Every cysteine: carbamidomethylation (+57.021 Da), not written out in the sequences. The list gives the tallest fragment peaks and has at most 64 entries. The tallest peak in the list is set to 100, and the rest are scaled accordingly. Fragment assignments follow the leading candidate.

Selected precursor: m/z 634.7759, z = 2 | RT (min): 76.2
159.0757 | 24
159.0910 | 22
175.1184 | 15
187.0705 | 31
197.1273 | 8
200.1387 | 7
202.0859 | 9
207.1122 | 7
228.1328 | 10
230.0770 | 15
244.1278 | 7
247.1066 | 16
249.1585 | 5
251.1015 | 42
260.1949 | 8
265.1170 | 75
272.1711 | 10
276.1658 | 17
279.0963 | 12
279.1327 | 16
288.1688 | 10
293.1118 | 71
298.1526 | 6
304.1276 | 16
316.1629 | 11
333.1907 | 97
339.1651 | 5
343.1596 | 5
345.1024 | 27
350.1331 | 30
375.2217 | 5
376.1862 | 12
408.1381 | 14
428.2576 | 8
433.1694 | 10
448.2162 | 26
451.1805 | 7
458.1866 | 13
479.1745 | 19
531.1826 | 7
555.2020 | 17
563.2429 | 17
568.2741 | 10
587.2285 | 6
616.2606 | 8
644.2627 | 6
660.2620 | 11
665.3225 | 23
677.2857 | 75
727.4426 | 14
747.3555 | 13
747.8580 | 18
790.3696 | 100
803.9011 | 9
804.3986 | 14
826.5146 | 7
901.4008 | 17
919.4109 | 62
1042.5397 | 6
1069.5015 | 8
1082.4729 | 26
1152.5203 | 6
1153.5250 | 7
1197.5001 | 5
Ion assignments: y2 333.19; y3 448.22; y4 563.24; y5 677.29; y6 790.37; y7 919.41; y8 1082.47; y9 1197.50; b2 187.07; b3 350.13; b4 479.17; y2-NH3 316.16; y5-NH3 660.26; y7-H2O 901.40; a2 159.08; a4 451.18; int(IN-CO) 200.14; int(IN) 228.13; int(ND) 230.08; int(DY-CO) 251.10; int(YE-CO) 265.12; int(DY) 279.10; int(YE) 293.11; int(IND) 343.16; int(NDD) 345.10; int(DYE) 408.14; int(INDD) 458.19; int(NDDW) 531.18; imm(W) 159.09
Putative peptide: ADYEINDDWK
How sure: 99%
Next best: none found
Calculated mass: 1267.5357 Da; Error: +1.2 ppm; Explained intensity: 71%; Precursor neutral mass: 1267.537 Da

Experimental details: Peptides were generated by digestion with trypsin. Tandem mass spectra were obtained on Q Exactive.